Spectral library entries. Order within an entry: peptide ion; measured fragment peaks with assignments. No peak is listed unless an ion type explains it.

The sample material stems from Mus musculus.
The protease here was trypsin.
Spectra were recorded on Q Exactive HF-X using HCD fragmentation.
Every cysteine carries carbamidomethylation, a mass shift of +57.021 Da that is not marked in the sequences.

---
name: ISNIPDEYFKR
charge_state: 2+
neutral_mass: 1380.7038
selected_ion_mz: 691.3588
mz_values: [120.081, 136.076, 173.129, 175.119, 183.113, 200.140, 201.124, 202.083, 228.133, 287.171, 297.156, 315.167, 400.255, 428.252, 477.739, 634.811, 635.315, 742.389, 857.408, 954.469, 1067.546, 1181.590]
intensity_values: [7, 7, 3, 14, 3, 12, 7, 8, 3, 3, 16, 41, 16, 7, 14, 4, 4, 11, 3, 100, 5, 6]
label: ["immonium F", "immonium Y", "a2", "y1", "b2-H2O", "int(NI-CO)", "b2", "int(SN)", "int(NI)", "a3", "b3-H2O", "b3", "a4", "b4", "y7^2", "y10^2", "y10^2 isotope", "y5", "y6", "y7", "y8", "y9"]
ID confidence: 99%

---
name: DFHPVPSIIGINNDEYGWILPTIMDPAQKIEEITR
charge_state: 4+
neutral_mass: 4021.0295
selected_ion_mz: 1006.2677
mz_values: [110.072, 120.081, 136.076, 143.118, 159.092, 171.113, 228.135, 229.094, 244.109, 312.191, 344.121, 357.191, 400.160, 407.171, 473.165, 518.290, 532.283, 558.260, 592.836, 596.284, 760.395, 871.462, 875.439, 893.449, 906.441, 928.005, 984.552, 1063.560, 1077.583, 1106.098, 1106.595, 1176.641, 1184.661, 1187.643, 1243.620, 1252.142, 1290.673, 1299.680, 1430.730, 1741.923]
intensity_values: [6, 10, 15, 5, 19, 5, 5, 5, 11, 6, 6, 15, 15, 5, 6, 5, 7, 16, 14, 24, 5, 100, 7, 22, 6, 47, 39, 30, 23, 36, 54, 18, 30, 17, 5, 7, 6, 8, 10, 12]
label: ["immonium H", "immonium F", "immonium Y", "int(IG-CO)", "immonium W", "int(IG)", "int(IN)", "int(NN)", "int(GW)", "int(LPT)", "int(NND)", "int(GWI)", "b3", "int(YGW)", "int(NNDE)", "y4", "b10^2", "int(PTIMD)", "y10^2", "b5", "b14^2", "y15^2", "b8-H2O", "b8", "b16^2", "y16^2", "y17^2", "b10", "y18^2", "y19^2", "y19^2 isotope", "b11", "y10", "y20^2", "y21-NH3^2", "y21^2", "b12", "y11", "y12", "y15"]
ID confidence: 99%

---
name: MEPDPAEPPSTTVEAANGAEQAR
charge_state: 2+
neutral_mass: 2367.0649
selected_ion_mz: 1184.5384
mz_values: [169.097, 175.120, 201.087, 213.087, 233.096, 261.091, 298.140, 310.141, 358.142, 374.215, 381.177, 413.169, 473.168, 503.260, 510.220, 607.270, 631.316, 641.260, 742.306, 745.359, 752.288, 770.303, 790.885, 799.893, 816.395, 867.358, 887.431, 939.458, 939.954, 948.461, 1016.475, 1045.986, 1054.499, 1115.537, 1216.598, 1317.640, 1501.730, 1581.755, 1598.779, 1727.825]
intensity_values: [5, 5, 3, 8, 3, 14, 24, 2, 2, 3, 11, 4, 4, 2, 42, 3, 9, 9, 3, 4, 5, 48, 3, 100, 4, 2, 6, 2, 3, 22, 6, 3, 18, 3, 4, 2, 6, 3, 62, 2]
label: ["int(PA)", "y1", "int(AE)", "int(PD)", "a2", "b2", "int(PAE)", "int(PDP)", "b3", "y3", "int(PDPA)", "int(DPAE)", "b4", "y4", "int(PDPAE)", "int(PDPAEP)", "y6", "b6", "a7", "y7", "b7-H2O", "b7", "y16-H2O^2", "y16^2", "y8", "b8", "y9", "y19-H2O^2", "y19-NH3^2", "y19^2", "y10", "y21-NH3^2", "y21^2", "y11", "y12", "y13", "y15", "y16-NH3", "y16", "y17"]
ID confidence: 99%

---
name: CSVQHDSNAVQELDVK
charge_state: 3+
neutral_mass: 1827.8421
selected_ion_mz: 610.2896
mz_values: [101.071, 110.072, 129.102, 130.086, 133.043, 147.113, 220.075, 246.181, 248.070, 361.207, 455.677, 464.683, 474.295, 491.689, 500.201, 594.242, 603.335, 713.389, 714.367, 731.394, 830.466, 928.357, 999.397]
intensity_values: [22, 19, 85, 19, 34, 45, 20, 60, 30, 22, 26, 46, 23, 24, 59, 31, 40, 22, 57, 100, 38, 17, 52]
label: ["immonium Q", "immonium H", "y1-H2O", "y1-NH3", "a1", "y1", "a2", "y2", "b2", "y3", "b8-H2O^2", "b8^2", "y4", "b9-NH3^2", "b9^2", "b5-H2O", "y5", "y6-H2O", "y6-NH3", "y6", "y7", "b8", "b9"]
ID confidence: 99%

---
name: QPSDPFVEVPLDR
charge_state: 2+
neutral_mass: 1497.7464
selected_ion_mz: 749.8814
mz_values: [101.071, 120.081, 175.119, 201.123, 203.067, 208.108, 209.093, 217.134, 229.118, 245.130, 410.167, 411.151, 500.284, 508.203, 536.296, 599.352, 655.269, 728.395, 740.877, 754.342, 827.463, 1071.585, 1273.635]
intensity_values: [4, 17, 23, 12, 6, 12, 10, 16, 7, 7, 27, 25, 42, 16, 12, 19, 10, 37, 100, 7, 33, 45, 8]
label: ["a1", "immonium F", "y1", "int(VE-CO)", "int(SD)", "b2-H2O", "b2-NH3", "int(PF-CO)", "int(VE)", "int(PF)", "b4-H2O", "b4-NH3", "y4", "b5-NH3", "y9^2", "y5", "b6-NH3", "y6", "p-H2O^2", "b7-NH3", "y7", "y9", "y11"]
ID confidence: 99%